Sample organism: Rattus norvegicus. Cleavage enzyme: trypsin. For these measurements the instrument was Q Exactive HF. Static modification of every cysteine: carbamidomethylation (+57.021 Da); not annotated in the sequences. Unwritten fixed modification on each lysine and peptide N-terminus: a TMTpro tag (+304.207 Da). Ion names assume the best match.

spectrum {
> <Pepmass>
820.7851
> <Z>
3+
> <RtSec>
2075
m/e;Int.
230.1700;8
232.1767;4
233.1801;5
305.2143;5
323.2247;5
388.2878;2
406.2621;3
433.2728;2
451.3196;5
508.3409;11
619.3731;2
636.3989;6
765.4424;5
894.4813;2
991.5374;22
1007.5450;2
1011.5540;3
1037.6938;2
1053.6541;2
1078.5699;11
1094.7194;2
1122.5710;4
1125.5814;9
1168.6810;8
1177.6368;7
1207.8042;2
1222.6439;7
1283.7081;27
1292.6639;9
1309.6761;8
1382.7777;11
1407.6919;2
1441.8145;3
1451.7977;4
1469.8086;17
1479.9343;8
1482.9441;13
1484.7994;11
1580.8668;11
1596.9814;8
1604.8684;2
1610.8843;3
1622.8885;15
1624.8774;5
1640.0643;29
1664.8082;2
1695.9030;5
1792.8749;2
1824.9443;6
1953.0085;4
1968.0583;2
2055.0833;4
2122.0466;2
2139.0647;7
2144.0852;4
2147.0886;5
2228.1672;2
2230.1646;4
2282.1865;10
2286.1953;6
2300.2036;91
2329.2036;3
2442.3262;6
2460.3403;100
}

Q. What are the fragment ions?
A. 451.3196 is y1, 508.3409 is y2, 636.3989 is y3, 765.4424 is y4, 894.4813 is y5, 991.5374 is y6, 1078.5699 is y7, 1177.6368 is y8, 1292.6639 is y9, 1407.6919 is y10, 1968.0583 is y13, 2055.0833 is y14, 406.2621 is b1, 1053.6541 is b5, 1168.6810 is b6, 1283.7081 is b7, 1382.7777 is b8, 1469.8086 is b9, 1695.9030 is b11, 1824.9443 is b12, 1953.0085 is b13, 619.3731 is y3-NH3, 1451.7977 is b9-H2O, 1441.8145 is a9, 2460.3403 is precursor, 305.2143 is intact tag

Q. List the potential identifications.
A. TSGAKDDVSPEEQGK
Match confidence: 0.99
Alternatives: -

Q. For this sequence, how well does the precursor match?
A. The theoretical value, m/z 820.7848, yields a relative error of +0.4 ppm.

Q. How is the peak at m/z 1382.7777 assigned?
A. Assignment for m/z 1382.7777: b8, i.e. the first 8 residues (TSGAKDDV), charge 1+.

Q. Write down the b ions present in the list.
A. b1, b5, b6, b7, b8, b9, b11, b12 and b13.

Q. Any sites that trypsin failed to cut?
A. Uncut after K5; total 1.